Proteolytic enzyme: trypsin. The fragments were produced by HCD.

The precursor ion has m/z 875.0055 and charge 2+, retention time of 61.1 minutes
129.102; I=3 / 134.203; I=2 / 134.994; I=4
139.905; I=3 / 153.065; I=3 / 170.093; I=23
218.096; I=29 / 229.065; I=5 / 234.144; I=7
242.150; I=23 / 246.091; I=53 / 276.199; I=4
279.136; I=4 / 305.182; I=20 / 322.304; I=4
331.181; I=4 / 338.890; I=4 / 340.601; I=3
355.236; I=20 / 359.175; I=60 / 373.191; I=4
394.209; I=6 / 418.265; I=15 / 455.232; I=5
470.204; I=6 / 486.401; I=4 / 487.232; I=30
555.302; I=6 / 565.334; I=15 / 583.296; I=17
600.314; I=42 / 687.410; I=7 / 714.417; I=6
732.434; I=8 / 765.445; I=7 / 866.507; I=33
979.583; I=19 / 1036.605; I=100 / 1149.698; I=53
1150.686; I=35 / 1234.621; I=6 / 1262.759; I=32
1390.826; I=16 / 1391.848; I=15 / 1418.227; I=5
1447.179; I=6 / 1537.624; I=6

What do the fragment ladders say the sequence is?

The precursor ion at m/z 875.0055 carries charge 2+, so its neutral mass is 1747.996 Da.

The y-ion series, read from the C-terminus, with a start of 19.018 (water plus a proton):
y2 234.144: +215.126 = a gap that could be K + S
y3 305.182: +71.038 = A
y4 418.265: +113.083 = L/I
y5 565.334: +147.069 = F
y7 765.445: +200.111 = a gap that could be L/I + S, or T + V
y8 866.507: +101.062 = T
y9 979.583: +113.076 = L/I
y10 1036.605: +57.022 = G
y11 1149.698: +113.093 = L/I
y13 1390.826: +241.128 = a gap that could be L/I + Q
Spacing between the final y ion and MH+: 358.18 = an unread stretch

b series read N-terminus first; origin at a proton (1.007):
b2 246.091: +245.084 = a gap that could be M + N
b3 359.175: +113.084 = L/I
b4 487.232: +128.057 = Q
b5 600.314: +113.082 = L/I

These singly charged ions give only part of the sequence: {245.084}LQLLGLT{200.111}FLA{215.126}. Leu and Ile weigh the same, so both are written L.

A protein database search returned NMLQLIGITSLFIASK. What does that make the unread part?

245.084: NM, 245.083 by calculation
200.111: SL, 200.116 by calculation
215.126: SK, 215.127 by calculation
Peptide mass: 1747.991 Da (calculated).

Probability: 99%
Matched peaks:
ion	m/z
y2	234.144
y3	305.182
y4	418.265
y5	565.334
y7	765.445
y8	866.507
y9	979.583
y10	1036.605
y11	1149.698
y12	1262.759
y13	1390.826
b2	246.091
b3	359.175
b4	487.232
b5	600.314
y1-H2O	129.102
y13-NH3^2	687.410
b2-NH3	229.065
b4-NH3	470.204
b5-NH3	583.296
a2	218.096
a3	331.181
LQ internal	242.150
LQL internal	355.236
MLQ internal	373.191